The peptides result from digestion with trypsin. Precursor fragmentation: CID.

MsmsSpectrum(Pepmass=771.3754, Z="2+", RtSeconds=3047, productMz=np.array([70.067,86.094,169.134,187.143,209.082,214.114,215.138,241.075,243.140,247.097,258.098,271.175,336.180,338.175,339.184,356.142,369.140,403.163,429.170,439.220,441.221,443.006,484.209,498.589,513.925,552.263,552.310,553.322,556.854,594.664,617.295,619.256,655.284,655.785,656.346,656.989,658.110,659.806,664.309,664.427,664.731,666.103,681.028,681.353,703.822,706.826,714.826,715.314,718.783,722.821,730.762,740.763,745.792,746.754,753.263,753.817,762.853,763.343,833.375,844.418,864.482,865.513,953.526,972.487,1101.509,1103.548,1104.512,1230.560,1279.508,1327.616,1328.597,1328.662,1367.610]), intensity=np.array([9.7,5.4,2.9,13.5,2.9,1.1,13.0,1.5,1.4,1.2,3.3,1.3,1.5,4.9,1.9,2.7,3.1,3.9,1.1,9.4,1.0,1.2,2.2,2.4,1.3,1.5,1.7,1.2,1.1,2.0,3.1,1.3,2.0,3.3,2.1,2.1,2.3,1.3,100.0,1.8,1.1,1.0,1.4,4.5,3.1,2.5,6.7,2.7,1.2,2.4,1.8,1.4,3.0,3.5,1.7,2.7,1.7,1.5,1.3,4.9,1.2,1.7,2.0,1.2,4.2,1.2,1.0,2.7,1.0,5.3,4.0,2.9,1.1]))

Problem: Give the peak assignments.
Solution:
552.31 y4
681.35 y5 +E
844.42 y6 +Y
972.49 y7 +Q
1101.51 y8 +E
1230.56 y9 +E
1327.62 y10 +P
664.31 y10^2+
714.83 y11^2+ +T
215.14 b2 +LT
1367.61 b11
552.26 b5-H2O
187.14 a2
762.85 prec-NH3^2+
356.14 int(PEE)
70.07 imm(P)
86.09 imm(L/I)

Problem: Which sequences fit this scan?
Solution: LTPEEQYEITYR (0.99)

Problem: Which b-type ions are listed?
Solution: b2 and b11.

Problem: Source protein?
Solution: Uncharacterized protein (C439_09410, M0J454), residues 27 to 38 (not unique: other genes encoding it, 1).